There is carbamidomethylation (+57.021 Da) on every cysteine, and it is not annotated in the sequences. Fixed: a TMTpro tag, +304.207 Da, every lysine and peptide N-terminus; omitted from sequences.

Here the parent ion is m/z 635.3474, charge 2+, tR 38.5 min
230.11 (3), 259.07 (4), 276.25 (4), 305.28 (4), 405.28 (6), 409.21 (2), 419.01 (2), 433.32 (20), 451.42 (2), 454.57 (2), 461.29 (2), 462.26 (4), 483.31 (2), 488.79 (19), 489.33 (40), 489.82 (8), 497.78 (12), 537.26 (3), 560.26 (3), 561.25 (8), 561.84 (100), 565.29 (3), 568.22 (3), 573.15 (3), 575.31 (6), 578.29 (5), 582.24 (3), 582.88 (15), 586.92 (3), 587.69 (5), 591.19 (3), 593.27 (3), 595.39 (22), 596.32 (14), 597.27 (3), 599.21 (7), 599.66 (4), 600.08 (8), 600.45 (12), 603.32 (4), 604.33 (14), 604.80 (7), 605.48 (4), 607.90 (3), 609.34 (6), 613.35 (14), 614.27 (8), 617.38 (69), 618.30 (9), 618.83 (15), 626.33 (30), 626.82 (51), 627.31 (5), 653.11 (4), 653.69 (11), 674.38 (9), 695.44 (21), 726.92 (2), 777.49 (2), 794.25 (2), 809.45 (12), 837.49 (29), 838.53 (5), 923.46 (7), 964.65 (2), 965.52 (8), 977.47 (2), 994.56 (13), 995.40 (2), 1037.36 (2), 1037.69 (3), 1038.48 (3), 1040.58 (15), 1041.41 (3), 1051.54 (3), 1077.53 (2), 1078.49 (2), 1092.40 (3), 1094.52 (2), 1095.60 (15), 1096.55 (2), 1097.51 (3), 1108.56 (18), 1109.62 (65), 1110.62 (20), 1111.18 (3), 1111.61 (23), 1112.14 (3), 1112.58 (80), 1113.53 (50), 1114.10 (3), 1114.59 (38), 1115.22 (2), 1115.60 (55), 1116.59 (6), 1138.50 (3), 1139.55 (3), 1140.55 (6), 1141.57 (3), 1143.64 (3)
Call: QYVNNATR
Match probability: 0.99
Close rivals: nothing close
PTMs: only the fixed ones | Elemental formula: C48[13C]7H89N15[15N]2O17 | Explained intensity: 19% | Bond coverage: 7 of 7 | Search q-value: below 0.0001 | Measured neutral mass: 1268.680 Da | Residues the ladder does not order: none
Matched peaks: y2 276.25; y4 461.29; y5 575.31; y6 674.38; y7 837.49; b1 433.32; b2 596.32; b3 695.44; b4 809.45; b5 923.46; b6 994.56; b7 1095.60; b2-H2O 578.29; a1 405.28; prec-H2O++ 626.82; b2 iso1 597.27; y7 iso1 838.53; b6 iso1 995.40; b7 iso1 1096.55

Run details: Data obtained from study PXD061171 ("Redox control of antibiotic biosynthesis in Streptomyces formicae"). The sample under study is from Streptomyces formicae. Experimental condition: material: whole-cell biomass; medium: SFM agar; time: 5 days growth. Peptides were produced with trypsin as the protease. Spectra from Orbitrap Eclipse, fragmentation method CID. Fragment masses are of low resolution, good to about 0.5 m/z.